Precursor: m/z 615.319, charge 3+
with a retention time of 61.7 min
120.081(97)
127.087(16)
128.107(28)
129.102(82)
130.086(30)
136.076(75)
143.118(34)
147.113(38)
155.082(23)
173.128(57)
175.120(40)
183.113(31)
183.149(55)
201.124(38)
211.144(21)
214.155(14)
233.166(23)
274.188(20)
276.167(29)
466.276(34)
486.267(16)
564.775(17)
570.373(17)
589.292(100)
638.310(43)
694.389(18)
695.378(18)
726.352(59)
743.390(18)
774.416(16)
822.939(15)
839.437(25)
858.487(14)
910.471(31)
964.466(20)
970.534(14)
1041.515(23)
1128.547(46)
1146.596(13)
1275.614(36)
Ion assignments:
589.29 → y5
120.08 → immonium F
726.35 → y6
173.13 → a2
183.15 → PI-CO internal
1128.55 → y10
638.31 → y11 2+
175.12 → y1
201.12 → b2
1275.61 → y11
910.47 → y8
183.11 → b2-H2O
276.17 → y2
839.44 → y7
155.08 → GP internal
1041.52 → y9
211.14 → PI internal
564.78 → y10 2+
127.09 → GP-CO internal
Sequence: VTTGPIFSMALHPSETR
Certainty: 0.99
PTMs: none
Calculated mass: 1842.9298 Da
Matched intensity: 59%
Bonds covered: 10 of 16
Protein: WD repeat-containing protein 76 (WDR76, Q9H967)
Observed mass: 1842.935 Da

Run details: Species of origin: Homo sapiens. Experimental condition: strain: HEK-293T; material: nuclear extract; extract: mNeonGreen-Trap immunoprecipitation. Cleavage enzyme: trypsin. These are HCD spectra acquired on Orbitrap Exploris 480.